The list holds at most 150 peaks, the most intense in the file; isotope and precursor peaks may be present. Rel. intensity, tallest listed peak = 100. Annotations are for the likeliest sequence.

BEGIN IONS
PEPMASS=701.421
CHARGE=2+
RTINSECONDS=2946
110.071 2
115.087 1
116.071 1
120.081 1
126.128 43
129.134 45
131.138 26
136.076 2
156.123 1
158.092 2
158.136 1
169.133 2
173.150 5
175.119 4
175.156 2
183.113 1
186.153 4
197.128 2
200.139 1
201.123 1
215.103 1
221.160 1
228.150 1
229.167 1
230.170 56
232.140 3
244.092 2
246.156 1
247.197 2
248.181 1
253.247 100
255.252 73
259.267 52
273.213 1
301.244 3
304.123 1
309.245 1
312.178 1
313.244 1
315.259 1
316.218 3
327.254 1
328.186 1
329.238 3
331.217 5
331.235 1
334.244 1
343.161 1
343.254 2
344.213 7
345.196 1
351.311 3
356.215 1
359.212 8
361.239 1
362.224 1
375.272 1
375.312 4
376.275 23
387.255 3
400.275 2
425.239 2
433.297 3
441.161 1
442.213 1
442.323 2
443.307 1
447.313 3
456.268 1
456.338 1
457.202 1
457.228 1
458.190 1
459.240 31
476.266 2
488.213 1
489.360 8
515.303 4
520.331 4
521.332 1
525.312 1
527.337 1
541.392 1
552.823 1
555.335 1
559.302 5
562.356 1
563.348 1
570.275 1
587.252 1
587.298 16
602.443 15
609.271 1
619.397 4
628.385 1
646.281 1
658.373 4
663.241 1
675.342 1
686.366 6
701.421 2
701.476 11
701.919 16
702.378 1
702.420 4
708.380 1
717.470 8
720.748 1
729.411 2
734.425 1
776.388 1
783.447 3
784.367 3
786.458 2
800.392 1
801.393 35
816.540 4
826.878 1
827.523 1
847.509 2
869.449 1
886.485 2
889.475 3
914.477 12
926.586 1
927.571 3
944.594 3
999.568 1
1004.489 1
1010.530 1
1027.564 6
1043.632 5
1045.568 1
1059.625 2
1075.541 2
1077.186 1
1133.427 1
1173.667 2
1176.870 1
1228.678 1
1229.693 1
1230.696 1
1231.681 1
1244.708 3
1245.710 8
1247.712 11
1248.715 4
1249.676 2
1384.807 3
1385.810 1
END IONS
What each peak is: tag reporter = 126.128, tag reporter = 129.134, tag reporter = 131.138, intact tag = 230.170, a1 = 331.217, b1 = 359.212, y1 = 376.275, y2 = 433.297, b2 = 456.268, y3 = 520.331, y3 M+1 = 521.332, a3 = 527.337, b3 = 555.335, y4 = 619.397, p^2 = 701.421, y5 = 734.425, b5 = 783.447, y6 = 847.509, y8 = 1043.632
Rank 1: [TMT6plex]-EPVLDVSGK[TMT6plex] (confidence 90%)
Calculated monoisotopic mass: 1400.8281 Da; Matched intensity: 28%; Bonds covered: 8 of 8; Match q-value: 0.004; Protein's organism: Pisum sativum

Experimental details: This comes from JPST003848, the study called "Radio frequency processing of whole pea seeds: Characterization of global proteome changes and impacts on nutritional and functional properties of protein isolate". Material from Lathyrus oleraceus subsp. oleraceus was analysed. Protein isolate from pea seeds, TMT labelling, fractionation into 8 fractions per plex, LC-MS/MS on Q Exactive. Recorded for this sample: material: seed protein isolate. The digest was prepared with trypsin. The peptides were measured on Q Exactive.